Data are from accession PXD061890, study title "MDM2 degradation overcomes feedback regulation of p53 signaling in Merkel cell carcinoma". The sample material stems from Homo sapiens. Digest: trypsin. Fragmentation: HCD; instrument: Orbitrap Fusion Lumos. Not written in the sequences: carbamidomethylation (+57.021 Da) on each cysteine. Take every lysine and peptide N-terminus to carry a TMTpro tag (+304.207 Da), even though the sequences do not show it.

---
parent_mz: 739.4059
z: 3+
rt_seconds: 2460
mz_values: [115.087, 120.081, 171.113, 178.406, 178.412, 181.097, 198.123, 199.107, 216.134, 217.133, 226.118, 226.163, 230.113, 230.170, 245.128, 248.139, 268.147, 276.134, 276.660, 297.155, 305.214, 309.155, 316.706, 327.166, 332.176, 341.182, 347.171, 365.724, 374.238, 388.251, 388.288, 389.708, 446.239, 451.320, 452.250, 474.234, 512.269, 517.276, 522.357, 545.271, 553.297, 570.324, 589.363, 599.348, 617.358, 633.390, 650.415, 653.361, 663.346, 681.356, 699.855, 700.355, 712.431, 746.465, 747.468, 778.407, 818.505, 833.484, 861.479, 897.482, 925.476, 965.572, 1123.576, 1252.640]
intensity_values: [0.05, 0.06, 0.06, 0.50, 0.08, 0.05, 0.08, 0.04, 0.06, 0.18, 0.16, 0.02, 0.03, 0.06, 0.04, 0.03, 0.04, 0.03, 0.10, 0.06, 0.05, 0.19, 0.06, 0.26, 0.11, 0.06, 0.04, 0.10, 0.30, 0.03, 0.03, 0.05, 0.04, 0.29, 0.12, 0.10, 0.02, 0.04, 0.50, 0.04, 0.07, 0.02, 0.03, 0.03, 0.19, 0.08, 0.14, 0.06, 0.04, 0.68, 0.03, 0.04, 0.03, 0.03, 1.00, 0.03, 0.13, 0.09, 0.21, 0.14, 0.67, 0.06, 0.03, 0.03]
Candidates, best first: {"M[Oxidation]TQPFPTQFAPQAK": "near certain, 99%"}
Precursor error: +0.1 ppm; Explained intensity: 80%; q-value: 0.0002; Source protein: Isoform 4 of Protein PRRC2C (PRRC2C, Q9Y520-4); Position in protein: 2720-2733; Species: Homo sapiens
Peak annotations:
y4	747.468
b3	681.356
b5	925.476
y2	522.357
y4(2+)	374.238
y1	451.320
int. TQP	327.166
b5-64	861.479
b3-64	617.358
int. TQP-18	309.155
int. PF-28	217.133
int. QP	226.118
y3	650.415
a5	897.482
y5	818.505
b1	452.250
int. TQPF	474.234
y4-17(2+)	365.724
int. QP-28	198.123
y3-17	633.390
b2	553.297
a3	653.361
immonium F	120.081
y6	965.572
int. APQ	297.155
int. PT-28	171.113
int. PT-18	181.097
intact tag	305.214
int. QFA	347.171
int. PTQFA	545.271
int. PF	245.128
b3-18	663.346
int. PT	199.107
b7	1123.576
int. TQ	230.113
int. QF	276.134
b4	778.407
int. QF-28	248.139
y1(2+)	226.163